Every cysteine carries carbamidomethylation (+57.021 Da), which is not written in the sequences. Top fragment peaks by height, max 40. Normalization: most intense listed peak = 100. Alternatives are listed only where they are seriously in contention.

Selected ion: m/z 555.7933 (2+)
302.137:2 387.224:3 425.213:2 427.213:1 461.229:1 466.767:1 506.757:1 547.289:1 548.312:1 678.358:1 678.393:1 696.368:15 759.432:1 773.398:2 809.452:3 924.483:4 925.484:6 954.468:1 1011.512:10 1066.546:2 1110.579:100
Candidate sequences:
1. VSDLGK[+86.0368]SYR, 90%
PTMs: hydroxyisobutyrylation on K6
Calculated mass: 1109.5717 Da
Explained intensity: 88%
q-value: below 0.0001
Protein: Conserved oligomeric Golgi complex subunit 5 (Cog5, Q8C0L8)
Residues: 709-717
Order not shown by the fragments: G5-K6, Y8-R9
Fragment matches: y3 425.21; y5 696.37; y6 809.45; y7 924.48; y8 1011.51; b3 302.14; b7 773.40; y5-H2O 678.36; p-NH3^2+ 547.29; p 1110.58

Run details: The sample originates from Mus musculus. Sample details: material: kidney. The sample was digested using trypsin. The instrument in this experiment was timsTOF Pro. The peak lists were processed by MaxQuant, which moves fragments of known charge to their 1+ m/z.